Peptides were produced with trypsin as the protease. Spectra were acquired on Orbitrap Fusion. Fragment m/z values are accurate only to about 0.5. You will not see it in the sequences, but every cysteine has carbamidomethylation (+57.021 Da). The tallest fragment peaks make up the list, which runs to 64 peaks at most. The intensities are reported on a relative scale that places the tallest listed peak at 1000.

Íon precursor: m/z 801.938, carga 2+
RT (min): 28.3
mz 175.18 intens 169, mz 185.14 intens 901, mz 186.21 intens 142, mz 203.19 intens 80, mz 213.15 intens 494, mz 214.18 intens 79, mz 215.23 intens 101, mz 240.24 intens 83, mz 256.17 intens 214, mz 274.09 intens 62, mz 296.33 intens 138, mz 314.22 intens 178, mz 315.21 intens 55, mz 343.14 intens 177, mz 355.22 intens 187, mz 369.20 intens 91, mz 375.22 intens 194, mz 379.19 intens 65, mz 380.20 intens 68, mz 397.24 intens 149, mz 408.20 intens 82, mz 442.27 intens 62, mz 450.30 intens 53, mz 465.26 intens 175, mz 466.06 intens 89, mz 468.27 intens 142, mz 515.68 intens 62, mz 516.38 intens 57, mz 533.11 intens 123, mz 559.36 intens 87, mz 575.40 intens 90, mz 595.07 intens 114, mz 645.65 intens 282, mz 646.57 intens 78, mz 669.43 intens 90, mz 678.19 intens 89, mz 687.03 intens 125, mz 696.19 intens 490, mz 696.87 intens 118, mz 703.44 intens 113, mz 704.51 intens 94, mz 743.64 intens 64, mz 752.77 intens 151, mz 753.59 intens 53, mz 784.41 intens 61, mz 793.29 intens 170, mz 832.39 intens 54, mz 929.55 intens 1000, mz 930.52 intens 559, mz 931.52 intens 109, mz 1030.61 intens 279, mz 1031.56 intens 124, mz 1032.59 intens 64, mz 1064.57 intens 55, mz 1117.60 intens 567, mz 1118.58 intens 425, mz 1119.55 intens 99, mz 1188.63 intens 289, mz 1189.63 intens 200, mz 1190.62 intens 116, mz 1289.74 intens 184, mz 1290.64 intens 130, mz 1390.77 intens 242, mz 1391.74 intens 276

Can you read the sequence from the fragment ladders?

Precursor neutral mass is 1601.861 Da (m/z 801.938, charge state 2+).

y series, reading in from the C-terminus, initial value water plus a proton (19.018):
y1 175.18: +156.16 = R
y3 375.22: +200.04 = possibly A + E, or L/I + S, or T + V (order not shown)
y5 575.40: +200.18 = possibly A + E, or L/I + S, or T + V (order not shown)
y6 703.44: +128.04 = K/Q
y7 832.39: +128.95 = E
y8 929.55: +97.16 = P
y9 1030.61: +101.06 = T
y10 1117.60: +86.99 = S
y11 1188.63: +71.03 = A
y12 1289.74: +101.11 = T
y13 1390.77: +101.03 = T
Last y ion to MH+: 212.10 = possibly D + P, or L/I + V (order not shown)

b series, read from the N-terminus, starting from a proton (1.007):
b2 213.15: +212.14 = possibly D + P, or L/I + V (order not shown)
b3 314.22: +101.07 = T

Result: [gap 212.14]TTASTPE(K/Q)[gap 200.18][gap 200.04]R, incomplete where a mass is shown.

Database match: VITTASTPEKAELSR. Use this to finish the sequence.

VI weighs 212.152, for the gap of 212.14.
AE weighs 200.080, for the gap of 200.18.
LS weighs 200.116, for the gap of 200.04.
Peptide mass: 1601.862 Da (calculated).

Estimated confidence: confident
Peak labels: 175.18 (y1); 185.14 (a2); 213.15 (b2); 296.33 (b3-H2O); 314.22 (b3); 375.22 (y3); 397.24 (b4-H2O); 465.26 (y8^2); 468.27 (b5-H2O); 515.68 (y9^2); 559.36 (y10^2); 575.40 (y5); 595.07 (y11^2); 645.65 (y12^2); 687.03 (y13-H2O^2); 696.19 (y13^2); 703.44 (y6); 793.29 (precursor-H2O^2); 832.39 (y7); 929.55 (y8); 930.52 (y8 13C); 1030.61 (y9); 1031.56 (y9 13C); 1117.60 (y10); 1118.58 (y10 13C); 1188.63 (y11); 1189.63 (y11 13C); 1289.74 (y12); 1290.64 (y12 13C); 1390.77 (y13)